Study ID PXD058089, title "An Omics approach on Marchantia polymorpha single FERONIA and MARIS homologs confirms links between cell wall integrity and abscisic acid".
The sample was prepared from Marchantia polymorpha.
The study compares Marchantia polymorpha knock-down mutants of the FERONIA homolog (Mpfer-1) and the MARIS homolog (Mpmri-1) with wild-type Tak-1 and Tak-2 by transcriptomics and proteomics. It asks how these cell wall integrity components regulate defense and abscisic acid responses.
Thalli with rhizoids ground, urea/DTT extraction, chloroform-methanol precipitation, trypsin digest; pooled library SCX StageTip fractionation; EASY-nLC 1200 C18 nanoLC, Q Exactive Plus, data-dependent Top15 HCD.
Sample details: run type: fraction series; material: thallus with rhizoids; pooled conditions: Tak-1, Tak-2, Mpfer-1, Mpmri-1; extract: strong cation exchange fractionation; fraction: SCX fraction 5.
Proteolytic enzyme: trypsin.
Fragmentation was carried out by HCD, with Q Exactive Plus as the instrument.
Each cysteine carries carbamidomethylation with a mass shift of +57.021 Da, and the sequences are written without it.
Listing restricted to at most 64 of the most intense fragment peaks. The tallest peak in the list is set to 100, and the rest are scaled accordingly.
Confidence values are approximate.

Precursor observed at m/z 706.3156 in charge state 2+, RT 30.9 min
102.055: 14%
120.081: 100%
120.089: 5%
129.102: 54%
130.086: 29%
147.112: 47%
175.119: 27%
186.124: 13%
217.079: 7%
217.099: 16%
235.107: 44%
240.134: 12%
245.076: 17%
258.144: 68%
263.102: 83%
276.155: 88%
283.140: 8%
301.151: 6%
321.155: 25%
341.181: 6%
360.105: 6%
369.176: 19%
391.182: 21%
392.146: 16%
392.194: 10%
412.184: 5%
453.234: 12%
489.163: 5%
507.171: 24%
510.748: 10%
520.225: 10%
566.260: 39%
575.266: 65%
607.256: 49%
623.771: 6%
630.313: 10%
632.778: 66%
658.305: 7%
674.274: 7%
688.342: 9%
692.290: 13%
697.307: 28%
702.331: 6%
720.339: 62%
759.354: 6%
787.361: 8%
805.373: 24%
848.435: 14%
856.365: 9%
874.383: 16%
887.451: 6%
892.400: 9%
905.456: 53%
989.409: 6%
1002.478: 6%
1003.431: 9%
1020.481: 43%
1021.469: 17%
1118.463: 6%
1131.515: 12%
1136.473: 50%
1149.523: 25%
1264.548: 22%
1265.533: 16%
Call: FDEDGKLSEDEK
Reliability: very strong
PTMs: none | Calculated mass: 1410.6151 Da | Precursor mass error: +1.1 ppm | Backbone bonds with an ion: 11 of 11 | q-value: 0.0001 | Observed mass: 1410.617 Da | Stretches of unproven order: none
Ions assigned: y1 = 147.112, y2 = 276.155, y3 = 391.182, y4 = 520.225, y5 = 607.256, y6 = 720.339, y7 = 848.435, y8 = 905.456, y8++ = 453.234, y9 = 1020.481, y9++ = 510.748, y10 = 1149.523, y10++ = 575.266, y11 = 1264.548, y11++ = 632.778, b2 = 263.102, b3 = 392.146, b4 = 507.171, b6 = 692.290, b7 = 805.373, b8 = 892.400, b10 = 1136.473, y1-H2O = 129.102, y1-NH3 = 130.086, y2-H2O = 258.144, y6-H2O = 702.331, y8-H2O = 887.451, y9-H2O = 1002.478, y10-H2O = 1131.515, y10-H2O++ = 566.260, y11-H2O++ = 623.771, b4-H2O = 489.163, b6-H2O = 674.274, b7-H2O = 787.361, b8-H2O = 874.383, b9-H2O = 1003.431, b10-H2O = 1118.463, a2 = 235.107, precursor-H2O++ = 697.307, int GK = 186.124, int DE = 245.076, int DGK = 301.151, int DED = 360.105, imm. E = 102.055, imm. F = 120.081